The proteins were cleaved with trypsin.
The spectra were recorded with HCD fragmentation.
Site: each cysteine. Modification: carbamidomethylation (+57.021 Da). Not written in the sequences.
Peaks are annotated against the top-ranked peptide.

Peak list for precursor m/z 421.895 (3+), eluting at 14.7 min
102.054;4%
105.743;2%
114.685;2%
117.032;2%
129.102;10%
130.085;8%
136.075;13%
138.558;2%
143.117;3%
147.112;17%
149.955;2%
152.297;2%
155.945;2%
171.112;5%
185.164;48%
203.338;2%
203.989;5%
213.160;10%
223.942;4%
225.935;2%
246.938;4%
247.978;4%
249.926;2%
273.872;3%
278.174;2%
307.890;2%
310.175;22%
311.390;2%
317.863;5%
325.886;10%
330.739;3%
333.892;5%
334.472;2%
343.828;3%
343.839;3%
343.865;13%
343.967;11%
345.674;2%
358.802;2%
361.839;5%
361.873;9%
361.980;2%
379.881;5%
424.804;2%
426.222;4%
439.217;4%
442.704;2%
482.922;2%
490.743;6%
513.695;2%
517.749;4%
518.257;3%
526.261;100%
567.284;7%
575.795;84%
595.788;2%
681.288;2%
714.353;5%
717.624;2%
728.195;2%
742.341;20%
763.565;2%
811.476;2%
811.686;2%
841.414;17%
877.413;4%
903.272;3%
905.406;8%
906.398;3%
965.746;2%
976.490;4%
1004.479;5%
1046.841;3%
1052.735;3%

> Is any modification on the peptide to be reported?
Negative.

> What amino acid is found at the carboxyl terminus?
Lysine, written K.

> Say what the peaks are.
{"147.112": "y1", "310.175": "y2", "439.217": "y3", "426.222": "y6^2", "490.743": "y7^2", "526.261": "y8^2", "575.795": "y9^2", "213.160": "b2", "129.102": "y1-18", "130.085": "y1-17", "517.749": "y8-17^2", "185.164": "a2", "143.117": "internal VA-28", "171.112": "internal VA", "102.054": "immonium E", "136.075": "immonium Y"}

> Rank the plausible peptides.
1. IVAERQQEYK (99%)

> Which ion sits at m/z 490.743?
Assignment for m/z 490.743: y7^2, i.e. the last 7 residues (ERQQEYK), charge 2+.